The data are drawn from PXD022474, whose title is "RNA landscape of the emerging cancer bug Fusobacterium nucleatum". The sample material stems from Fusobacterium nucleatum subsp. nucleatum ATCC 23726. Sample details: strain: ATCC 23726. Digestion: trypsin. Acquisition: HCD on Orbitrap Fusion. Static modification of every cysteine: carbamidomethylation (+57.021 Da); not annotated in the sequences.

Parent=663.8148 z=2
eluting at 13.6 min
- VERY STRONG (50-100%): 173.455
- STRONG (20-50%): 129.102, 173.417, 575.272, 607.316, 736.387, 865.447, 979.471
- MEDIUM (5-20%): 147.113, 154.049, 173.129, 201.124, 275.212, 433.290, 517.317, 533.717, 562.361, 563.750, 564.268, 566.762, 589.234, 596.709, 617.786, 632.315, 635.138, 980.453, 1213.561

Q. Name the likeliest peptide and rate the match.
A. ISM(ox)NEESSGTKK (confident, 99%)

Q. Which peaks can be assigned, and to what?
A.
* 129.102 = y1-H2O
* 147.113 = y1
* 173.129 = a2
* 201.124 = b2
* 275.212 = y2
* 563.750 = y10++
* 736.387 = y7
* 979.471 = y9
* 1213.561 = y11

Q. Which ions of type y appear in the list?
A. y1, y2, y7, y9, y10 and y11.

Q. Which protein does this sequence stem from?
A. ATPase AAA-type core domain-containing protein (HMPREF0397_1131, D5RD46), residues 284 to 295.

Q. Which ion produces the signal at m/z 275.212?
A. m/z 275.212: y2, the last 2 residues (KK), charge 1+.